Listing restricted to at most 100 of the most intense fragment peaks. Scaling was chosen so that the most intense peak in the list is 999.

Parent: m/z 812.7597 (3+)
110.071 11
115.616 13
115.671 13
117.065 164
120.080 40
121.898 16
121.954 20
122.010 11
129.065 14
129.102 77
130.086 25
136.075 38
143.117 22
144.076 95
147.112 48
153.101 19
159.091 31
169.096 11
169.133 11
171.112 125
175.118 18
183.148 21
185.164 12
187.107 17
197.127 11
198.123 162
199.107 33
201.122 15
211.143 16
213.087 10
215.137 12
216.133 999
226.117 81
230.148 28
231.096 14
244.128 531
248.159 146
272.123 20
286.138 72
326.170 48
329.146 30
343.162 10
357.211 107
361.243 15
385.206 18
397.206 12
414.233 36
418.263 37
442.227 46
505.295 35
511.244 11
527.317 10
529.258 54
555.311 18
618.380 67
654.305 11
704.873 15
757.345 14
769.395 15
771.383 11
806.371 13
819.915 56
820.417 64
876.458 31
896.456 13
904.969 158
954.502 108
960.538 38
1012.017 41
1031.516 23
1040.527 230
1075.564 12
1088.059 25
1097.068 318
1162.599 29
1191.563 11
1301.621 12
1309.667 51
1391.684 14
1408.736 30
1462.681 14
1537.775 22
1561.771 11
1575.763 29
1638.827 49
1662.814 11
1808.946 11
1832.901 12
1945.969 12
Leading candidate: (+57.02)-SVLGDVGITEVFSDRADLSGITK - 65% / something unlisted - 35%
Neutral mass: 2435.257 Da
Fragment annotation: a1+ = 117.065; F immonium = 120.080; y1-H2O+ = 129.102; y1-NH3+ = 130.086; int. LG-CO = 143.117; y1+ = 147.112; int. LG = 171.112; int. IT-H2O = 197.127; y4-NH3++ = 201.122; int. TE-H2O = 213.087; int. IT = 215.137; a2+ = 216.133; b2-H2O+ = 226.117; y2-H2O+ = 230.148; int. TE = 231.096; b2+ = 244.128; y2+ = 248.159; int. GDV = 272.123; int. LGD = 286.138; int. GDVG = 329.146; b3+ = 357.211; y3+ = 361.243; int. VLGD = 385.206; b4+ = 414.233; y4+ = 418.263; y5+ = 505.295; b5-H2O+ = 511.244; b5+ = 529.258; y6+ = 618.380; y13++ = 704.873; y14++ = 769.395; y15++ = 819.915; y15++ isotope = 820.417; y16++ = 876.458; y17-NH3++ = 896.456; y17++ = 904.969; y18++ = 954.502; y9+ = 960.538; y19++ = 1012.017; y20-H2O++ = 1031.516; y20++ = 1040.527; y10+ = 1075.564; y21-H2O++ = 1088.059; y21++ = 1097.068; y11+ = 1162.599; y12+ = 1309.667; y13+ = 1408.736; y14+ = 1537.775; y15+ = 1638.827

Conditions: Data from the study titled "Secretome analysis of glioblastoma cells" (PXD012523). The biological material was derived from Homo sapiens. The study asks which proteins glioblastoma cells secrete under hypoxia in a PERK-dependent way. Conditioned serum-free media from LN308 cells were collected after 72 h under hypoxia or normoxia, with or without the PERK inhibitor GSK2606414, and analysed by label-free shotgun proteomics. Cleavage enzyme: trypsin. Precursors were fragmented using HCD; instrument: Q Exactive.